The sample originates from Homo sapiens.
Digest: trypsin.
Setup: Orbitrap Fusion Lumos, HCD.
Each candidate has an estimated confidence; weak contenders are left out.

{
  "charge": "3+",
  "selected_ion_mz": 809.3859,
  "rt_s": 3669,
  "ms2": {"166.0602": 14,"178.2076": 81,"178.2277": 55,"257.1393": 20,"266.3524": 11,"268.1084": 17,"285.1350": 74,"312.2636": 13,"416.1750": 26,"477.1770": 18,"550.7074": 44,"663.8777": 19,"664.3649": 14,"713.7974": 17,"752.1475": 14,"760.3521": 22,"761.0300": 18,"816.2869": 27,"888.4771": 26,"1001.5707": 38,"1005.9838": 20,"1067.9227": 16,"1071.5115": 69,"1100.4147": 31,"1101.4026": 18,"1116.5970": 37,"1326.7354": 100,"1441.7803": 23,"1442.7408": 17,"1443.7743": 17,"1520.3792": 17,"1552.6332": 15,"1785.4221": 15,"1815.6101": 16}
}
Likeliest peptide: FHMDSETHDPIDLQTK[+114.0429]ELR, probability 0.90
PTMs: a diglycine remnant of ubiquitin on K16; Monoisotopic mass: 2425.1332 Da; Matched intensity: 54%; Bond coverage: 7 of 18; Protein: Exosome complex exonuclease RRP44 (DIS3, Q9Y2L1); Measured neutral mass: 2425.136 Da
Fragment annotation:
- y10, 1326.7354
- b2, 285.1350
- y17^2, 1071.5115
- b9^2, 550.7074
- y7, 1001.5707
- y8, 1116.5970
- b9, 1100.4147
- y6, 888.4771
- b3, 416.1750
- y11, 1441.7803
- a2, 257.1393
- y16^2, 1005.9838
- y10^2, 663.8777